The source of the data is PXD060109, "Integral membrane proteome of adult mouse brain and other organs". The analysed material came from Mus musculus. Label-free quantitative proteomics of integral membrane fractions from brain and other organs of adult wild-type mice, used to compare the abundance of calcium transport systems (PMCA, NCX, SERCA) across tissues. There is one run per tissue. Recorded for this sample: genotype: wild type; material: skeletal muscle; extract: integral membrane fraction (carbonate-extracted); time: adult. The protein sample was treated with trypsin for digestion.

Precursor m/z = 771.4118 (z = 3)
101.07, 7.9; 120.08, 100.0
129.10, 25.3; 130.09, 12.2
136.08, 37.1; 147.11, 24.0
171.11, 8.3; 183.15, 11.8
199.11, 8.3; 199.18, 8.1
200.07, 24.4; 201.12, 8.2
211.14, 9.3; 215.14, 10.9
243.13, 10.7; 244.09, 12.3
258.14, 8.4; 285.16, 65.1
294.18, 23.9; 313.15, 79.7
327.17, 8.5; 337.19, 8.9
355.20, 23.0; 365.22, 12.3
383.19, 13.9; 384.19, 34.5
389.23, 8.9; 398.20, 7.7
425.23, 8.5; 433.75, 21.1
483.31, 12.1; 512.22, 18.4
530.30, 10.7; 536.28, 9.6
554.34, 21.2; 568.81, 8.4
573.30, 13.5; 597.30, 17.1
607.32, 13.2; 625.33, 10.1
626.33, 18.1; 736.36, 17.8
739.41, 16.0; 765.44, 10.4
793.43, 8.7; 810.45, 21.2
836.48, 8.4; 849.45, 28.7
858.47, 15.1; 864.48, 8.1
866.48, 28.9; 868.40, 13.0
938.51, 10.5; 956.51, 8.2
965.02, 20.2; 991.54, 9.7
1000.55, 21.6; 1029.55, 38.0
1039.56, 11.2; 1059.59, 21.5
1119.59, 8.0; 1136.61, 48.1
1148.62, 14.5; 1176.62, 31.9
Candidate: [Formyl]-GNLANVIRYFPTQALNFAFK
Confidence in the match: fairly high, 90%
Chemical formula: C109H162N28O28
Bonds covered: 15 of 19
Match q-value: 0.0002
Residues whose order the peaks leave open: G1-N2, N5-V6, I7-R8, N16-F17
Peak assignments:
m/z 147.11: y1
m/z 294.18: y2
m/z 365.22: y3
m/z 626.33: y5
m/z 739.41: y6
m/z 810.45: y7
m/z 938.51: y8
m/z 1039.56: y9
m/z 1136.61: y10
m/z 568.81: y10(2+)
m/z 858.47: y14(2+)
m/z 965.02: y16(2+)
m/z 1000.55: y17(2+)
m/z 200.07: b2
m/z 313.15: b3
m/z 384.19: b4
m/z 597.30: b6
m/z 866.48: b8
m/z 433.75: b8(2+)
m/z 1029.55: b9
m/z 1176.62: b10
m/z 129.10: y1-H2O
m/z 130.09: y1-NH3
m/z 793.43: y7-NH3
m/z 1119.59: y10-NH3
m/z 956.51: y16-NH3(2+)
m/z 991.54: y17-H2O(2+)
m/z 849.45: b8-NH3
m/z 425.23: b8-NH3(2+)
m/z 285.16: a3
m/z 1148.62: a10
m/z 171.11: internal PT-CO
m/z 199.11: internal PT
m/z 327.17: internal PTQ
m/z 398.20: internal PTQA
m/z 483.31: internal NVIR
m/z 625.33: internal PTQALN
m/z 101.07: immonium Q
m/z 120.08: immonium F
m/z 136.08: immonium Y